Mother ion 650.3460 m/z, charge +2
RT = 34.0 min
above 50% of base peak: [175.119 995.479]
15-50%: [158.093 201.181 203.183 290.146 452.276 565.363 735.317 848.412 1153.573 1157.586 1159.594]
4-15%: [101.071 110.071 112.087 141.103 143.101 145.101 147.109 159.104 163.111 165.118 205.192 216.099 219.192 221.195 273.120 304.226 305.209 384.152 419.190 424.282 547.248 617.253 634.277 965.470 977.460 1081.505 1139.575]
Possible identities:
* [+304.2054]-FLTSQEDR (99%)
Calculated monoisotopic mass: 1298.6773 Da | Precursor mass error: +0.1 ppm | Share of listed intensity explained: 49% | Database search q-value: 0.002 | Source protein: Collagen alpha-3(VI) chain (COL6A3, A0A452F573) | Residues: 2489-2496 | Organism: Capra hircus | Neutral mass: 1298.677 Da | Order not shown by the fragments: none
Annotation:
mz,ion
175.12,y1
452.28,b1
848.41,y7
290.15,y2
735.32,y6
565.36,b2
158.09,y1-NH3
634.28,y5
424.28,a1
112.09,imm(R-NH3)
273.12,y2-NH3
547.25,y4
101.07,imm(Q)
216.10,int(SQ)
419.19,y3
617.25,y5-NH3

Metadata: Sample organism: Capra hircus. The sample: strain: Anhui white goat; material: ovary; itraq mix: prepubertal and pubertal ovaries. For digestion, trypsin was used. Measurements were performed with Q Exactive HF as the instrument.